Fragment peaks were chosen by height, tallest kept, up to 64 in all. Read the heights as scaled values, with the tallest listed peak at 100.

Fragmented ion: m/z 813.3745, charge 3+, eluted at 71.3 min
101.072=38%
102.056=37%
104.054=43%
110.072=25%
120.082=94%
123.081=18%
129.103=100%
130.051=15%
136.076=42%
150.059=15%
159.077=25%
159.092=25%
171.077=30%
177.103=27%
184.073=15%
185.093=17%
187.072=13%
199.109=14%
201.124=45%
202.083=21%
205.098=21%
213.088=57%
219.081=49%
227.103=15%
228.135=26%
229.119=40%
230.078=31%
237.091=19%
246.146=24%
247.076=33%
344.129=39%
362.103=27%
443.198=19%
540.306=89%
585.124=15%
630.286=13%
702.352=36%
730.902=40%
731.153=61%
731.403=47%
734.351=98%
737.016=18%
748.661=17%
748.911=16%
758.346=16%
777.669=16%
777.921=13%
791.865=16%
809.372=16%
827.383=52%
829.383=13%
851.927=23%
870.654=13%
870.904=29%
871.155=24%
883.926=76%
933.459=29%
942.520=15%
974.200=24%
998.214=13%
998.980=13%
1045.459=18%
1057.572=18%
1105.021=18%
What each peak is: 734.351 -> y(12)++ | 791.865 -> y(13)++ +D | 827.383 -> y(14)++ +A | 883.926 -> y(15)++ +L | 933.459 -> y(16)++ +V | 998.980 -> y(17)++ +M | 1105.021 -> y(19)++ +PD | 737.016 -> y(19)+++ | 230.078 -> b(2) +ND | 702.352 -> y(12)-CH4SO++ | 851.927 -> y(15)-CH4SO++ | 202.083 -> a(2) | 344.129 -> PDM internal | 443.198 -> PDMV internal | 102.056 -> immonium E | 104.054 -> immonium M | 120.082 -> immonium F
Proposed sequence: NDPDMVLADPATEDTFRM(+15.99)DRL (high)
Modifications: oxidation on M18; Chemical formula: C101H160N28O38S2; Error: +5.2 ppm; Explained intensity: 34%; Bonds covered: 7 of 20; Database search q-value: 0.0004; Protein's organism: Mus musculus

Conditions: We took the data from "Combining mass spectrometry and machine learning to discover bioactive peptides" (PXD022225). Organism(s): Mus musculus. Peptidome map of seven metabolically active mouse tissues (liver, muscle, ileum, brain, pancreas, epididymal and subcutaneous fat) from four diabetes-research mouse groups: leptin receptor-deficient db/db versus db/+ on C57BL/KS, and C57BL/6J on low-fat versus high-fat diet, with 12 animals per group. The data were used to train a machine learning model that ranks candidate bioactive peptides, some of which were then tested for function. Keep in mind that nobody digested this sample with a protease before measuring it. The fragments were produced by HCD.